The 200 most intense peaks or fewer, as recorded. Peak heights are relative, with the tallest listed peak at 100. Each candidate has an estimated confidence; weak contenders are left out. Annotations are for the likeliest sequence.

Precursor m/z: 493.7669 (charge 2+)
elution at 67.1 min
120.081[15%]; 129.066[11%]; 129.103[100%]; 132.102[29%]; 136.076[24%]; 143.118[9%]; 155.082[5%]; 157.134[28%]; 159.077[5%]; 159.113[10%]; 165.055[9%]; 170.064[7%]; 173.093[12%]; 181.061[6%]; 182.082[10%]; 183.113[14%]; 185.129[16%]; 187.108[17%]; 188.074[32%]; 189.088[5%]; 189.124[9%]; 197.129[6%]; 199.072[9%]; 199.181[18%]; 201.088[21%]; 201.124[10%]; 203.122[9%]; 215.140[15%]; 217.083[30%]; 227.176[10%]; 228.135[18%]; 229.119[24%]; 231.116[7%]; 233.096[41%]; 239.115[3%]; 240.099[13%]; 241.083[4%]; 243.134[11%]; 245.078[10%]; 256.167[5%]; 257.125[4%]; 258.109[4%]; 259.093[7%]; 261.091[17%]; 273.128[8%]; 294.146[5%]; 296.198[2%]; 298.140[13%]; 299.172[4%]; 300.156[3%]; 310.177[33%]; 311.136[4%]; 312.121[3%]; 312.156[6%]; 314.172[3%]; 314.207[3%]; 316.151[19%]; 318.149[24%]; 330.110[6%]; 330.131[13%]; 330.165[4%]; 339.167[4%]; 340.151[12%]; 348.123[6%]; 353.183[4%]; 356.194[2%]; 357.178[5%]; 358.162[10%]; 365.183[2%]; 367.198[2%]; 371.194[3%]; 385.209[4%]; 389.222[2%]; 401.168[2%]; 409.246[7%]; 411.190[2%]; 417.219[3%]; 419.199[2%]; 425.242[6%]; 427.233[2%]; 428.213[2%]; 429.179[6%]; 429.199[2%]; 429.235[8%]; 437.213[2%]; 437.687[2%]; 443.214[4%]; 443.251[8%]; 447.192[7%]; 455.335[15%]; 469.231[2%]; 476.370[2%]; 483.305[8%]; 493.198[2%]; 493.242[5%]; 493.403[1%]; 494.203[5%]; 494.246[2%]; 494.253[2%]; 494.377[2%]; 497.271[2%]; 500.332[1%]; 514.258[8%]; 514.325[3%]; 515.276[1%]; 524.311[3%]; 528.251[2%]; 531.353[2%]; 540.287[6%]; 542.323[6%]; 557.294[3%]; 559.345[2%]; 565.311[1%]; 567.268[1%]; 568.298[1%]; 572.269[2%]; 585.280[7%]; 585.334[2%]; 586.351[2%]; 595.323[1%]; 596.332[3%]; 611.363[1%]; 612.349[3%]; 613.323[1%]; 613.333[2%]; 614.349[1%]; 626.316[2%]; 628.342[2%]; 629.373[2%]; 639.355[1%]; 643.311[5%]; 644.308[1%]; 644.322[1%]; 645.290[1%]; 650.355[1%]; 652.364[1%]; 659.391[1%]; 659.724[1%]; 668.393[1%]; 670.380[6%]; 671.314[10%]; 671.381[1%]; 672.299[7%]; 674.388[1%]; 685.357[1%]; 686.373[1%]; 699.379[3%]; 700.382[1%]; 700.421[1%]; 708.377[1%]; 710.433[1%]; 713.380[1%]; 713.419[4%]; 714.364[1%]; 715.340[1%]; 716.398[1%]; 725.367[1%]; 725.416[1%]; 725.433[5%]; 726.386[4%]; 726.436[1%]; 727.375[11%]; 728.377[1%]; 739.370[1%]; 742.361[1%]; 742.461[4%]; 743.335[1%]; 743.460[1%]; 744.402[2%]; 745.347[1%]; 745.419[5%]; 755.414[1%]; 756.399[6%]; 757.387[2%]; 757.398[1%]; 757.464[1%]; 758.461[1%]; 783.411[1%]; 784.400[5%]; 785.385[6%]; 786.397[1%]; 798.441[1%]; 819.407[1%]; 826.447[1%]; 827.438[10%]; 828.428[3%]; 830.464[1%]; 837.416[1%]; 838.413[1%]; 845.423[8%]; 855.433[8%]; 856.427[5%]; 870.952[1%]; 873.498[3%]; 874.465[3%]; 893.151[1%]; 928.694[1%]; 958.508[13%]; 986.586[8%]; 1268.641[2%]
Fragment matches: y1 +L = 132.102; y5 = 629.373; y6 +L = 742.461; b2 +DE = 245.078; b3 +L = 358.162; b4 +R = 514.258; b5 +V = 613.333; b6 +N = 727.375; b7 +Q = 855.433; y2-17 = 243.134; y3-18 = 356.194; y3-17 = 357.178; y5-17 = 612.349; y6-17 = 725.433; b3-18 = 340.151; b5-18 = 595.323; b7-18 = 837.416; a2 = 217.083; a3 = 330.165; a5 = 585.334; a6 = 699.379; a7 = 827.438; a6 iso1 = 700.382; y6-17 iso1 = 726.436; b6 iso1 = 728.377; y6 iso1 = 743.460; b7-18 iso1 = 838.413
Assignment: DELRVNQL, probability 90%
Calculated monoisotopic mass: 985.5193 Da
Matched intensity: 14%
Cleavages seen: 6 of 7
Protein's organism: Homo sapiens
Stretches of unproven order: D1-E2

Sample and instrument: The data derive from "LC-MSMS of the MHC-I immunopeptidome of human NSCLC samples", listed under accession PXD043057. The sample under study is from Homo sapiens. Conditions of this sample: material: lung tumor tissue; clinical group: non-small cell lung carcinoma; extract: MHC class I immunoprecipitation (W6/32), eluted peptides. The peptides went into the measurement without being digested by a protease. Spectra were acquired on orbitrap.